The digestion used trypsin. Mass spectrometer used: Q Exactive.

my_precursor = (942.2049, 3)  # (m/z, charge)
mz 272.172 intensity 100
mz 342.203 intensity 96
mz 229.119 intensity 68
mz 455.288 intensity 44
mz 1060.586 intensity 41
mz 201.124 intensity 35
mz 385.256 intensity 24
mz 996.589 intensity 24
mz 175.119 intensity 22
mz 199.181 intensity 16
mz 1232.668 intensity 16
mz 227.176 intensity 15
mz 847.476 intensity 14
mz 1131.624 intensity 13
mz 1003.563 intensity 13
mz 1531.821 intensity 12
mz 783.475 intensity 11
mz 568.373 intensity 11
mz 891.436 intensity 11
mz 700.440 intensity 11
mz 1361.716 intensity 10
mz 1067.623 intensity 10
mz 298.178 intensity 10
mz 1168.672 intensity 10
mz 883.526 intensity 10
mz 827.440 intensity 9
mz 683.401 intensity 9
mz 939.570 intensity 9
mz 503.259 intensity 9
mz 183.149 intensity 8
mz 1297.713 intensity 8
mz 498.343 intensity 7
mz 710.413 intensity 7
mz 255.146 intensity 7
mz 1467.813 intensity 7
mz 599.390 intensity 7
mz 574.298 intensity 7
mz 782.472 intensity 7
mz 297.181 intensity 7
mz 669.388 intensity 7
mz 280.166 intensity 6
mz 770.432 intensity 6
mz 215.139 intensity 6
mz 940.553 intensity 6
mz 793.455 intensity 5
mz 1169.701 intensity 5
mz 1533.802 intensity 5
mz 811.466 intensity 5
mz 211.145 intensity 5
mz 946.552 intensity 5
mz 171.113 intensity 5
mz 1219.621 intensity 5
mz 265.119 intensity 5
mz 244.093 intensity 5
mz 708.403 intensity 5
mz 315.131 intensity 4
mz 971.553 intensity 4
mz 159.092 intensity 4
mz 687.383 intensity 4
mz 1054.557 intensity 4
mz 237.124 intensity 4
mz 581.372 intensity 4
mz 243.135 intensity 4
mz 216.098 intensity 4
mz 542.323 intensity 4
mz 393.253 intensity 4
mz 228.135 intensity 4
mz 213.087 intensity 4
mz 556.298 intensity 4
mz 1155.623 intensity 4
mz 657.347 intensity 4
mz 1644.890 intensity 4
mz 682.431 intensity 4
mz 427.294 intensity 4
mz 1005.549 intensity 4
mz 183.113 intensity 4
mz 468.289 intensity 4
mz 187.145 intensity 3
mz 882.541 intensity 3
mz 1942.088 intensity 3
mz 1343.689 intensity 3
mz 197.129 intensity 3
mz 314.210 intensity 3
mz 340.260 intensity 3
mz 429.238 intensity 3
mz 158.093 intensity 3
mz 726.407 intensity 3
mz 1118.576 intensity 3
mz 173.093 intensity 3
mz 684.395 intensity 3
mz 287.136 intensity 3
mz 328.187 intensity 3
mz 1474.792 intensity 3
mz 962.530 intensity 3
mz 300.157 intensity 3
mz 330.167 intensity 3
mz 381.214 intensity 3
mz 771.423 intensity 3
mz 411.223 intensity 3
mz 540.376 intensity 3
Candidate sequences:
1. DLLLLDVTPLSLGLETAGGVM(+15.99)TTLIPR	0.99
Modified residues: oxidation on M21 | Elemental formula: C126H218N30O40S | Monoisotopic mass: 2823.5667 Da | Precursor mass error: +9.2 ppm | Cleavage: one end was not made by the enzyme | Residues whose order the peaks leave open: D1-L2, P9-S11
Fragment annotation: y1 175.12; y2 272.17; y3 385.26; y4 498.34; y5 599.39; y6 700.44; y7 847.48; y8 946.55; y9 1003.56; y10 1060.59; y11 1131.62; y12 1232.67; y13 1361.72; y14 1474.79; y15 1531.82; y16 1644.89; y19 1942.09; y19^2+ 971.55; b2 229.12; b3 342.20; b4 455.29; b5 568.37; b6 683.40; b7 782.47; b8 883.53; y1-17 158.09; y2-17 255.15; y5-18 581.37; y6-18 682.43; y7-64 783.48; y8-64 882.54; y9-64 939.57; y10-64 996.59; y11-64 1067.62; y12-64 1168.67; y13-64 1297.71; y13-18 1343.69; y19-18^2+ 962.53; a2 201.12; a3 314.21; a4 427.29; a5 540.38; int LG 171.11; int TA 173.09; int PL-28 183.15; int TL-28 187.15; int TL-18 197.13; int LL-28 199.18; int PL 211.15; int TL 215.14; int LL 227.18; int LE 243.14; int VTP-18 280.17; int TAGG 287.14; int VTP 298.18; int GLE 300.16; int LDV 328.19; int LLL 340.26; int LDVT 429.24